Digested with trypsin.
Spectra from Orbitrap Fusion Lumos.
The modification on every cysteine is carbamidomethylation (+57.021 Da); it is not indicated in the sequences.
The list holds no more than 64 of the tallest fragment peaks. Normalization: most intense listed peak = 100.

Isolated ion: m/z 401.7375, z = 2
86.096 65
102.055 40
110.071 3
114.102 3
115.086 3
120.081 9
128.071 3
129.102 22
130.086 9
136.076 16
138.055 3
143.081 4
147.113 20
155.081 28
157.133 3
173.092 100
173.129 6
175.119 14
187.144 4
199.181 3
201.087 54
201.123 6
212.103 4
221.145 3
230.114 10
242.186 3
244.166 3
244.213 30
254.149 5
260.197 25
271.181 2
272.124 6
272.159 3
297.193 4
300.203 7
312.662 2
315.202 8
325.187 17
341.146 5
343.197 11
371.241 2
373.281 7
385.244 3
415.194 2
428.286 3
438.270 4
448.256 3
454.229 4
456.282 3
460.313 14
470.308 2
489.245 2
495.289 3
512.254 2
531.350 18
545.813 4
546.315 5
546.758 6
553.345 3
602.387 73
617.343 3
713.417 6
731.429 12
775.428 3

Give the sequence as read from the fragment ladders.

Converting the precursor at m/z 401.7375 (2+) to neutral mass gives 801.460 Da.

Start at 19.018 (water plus a proton) and follow the y series from the C-terminus:
y1 147.113: +128.095 = K
y2 260.197: +113.084 = L/I
y3 373.281: +113.084 = L/I
y4 460.313: +87.032 = S
y5 531.350: +71.037 = A
y6 602.387: +71.037 = A
y7 731.429: +129.042 = E
How far from the last y ion to MH+? 71.04 = A

Take a proton (1.007) as the start and read the b series from the N-terminus:
b2 201.087: +200.080 = a mass that would fit A + E
b3 272.124: +71.037 = A

Result: AEAASILK, 801.460 Da (calculated). Note that the steps do not separate L from I.

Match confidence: almost certain
Fragment matches:
- 86.096: Imm-L/I
- 102.055: Imm-E
- 115.086: internal AA-CO
- 129.102: y1-H2O+
- 130.086: y1-NH3+
- 143.081: internal AA
- 147.113: y1+
- 173.092: a2+
- 173.129: internal SI-CO
- 201.087: b2+
- 201.123: internal SI
- 212.103: internal AAS-H2O
- 230.114: internal AAS
- 242.186: y2-H2O+
- 254.149: internal ASI-H2O
- 260.197: y2+
- 272.124: b3+
- 272.159: internal ASI
- 343.197: internal AASI
- 373.281: y3+
- 385.244: internal ASIL
- 460.313: y4+
- 531.350: y5+
- 602.387: y6+
- 713.417: y7-H2O+
- 731.429: y7+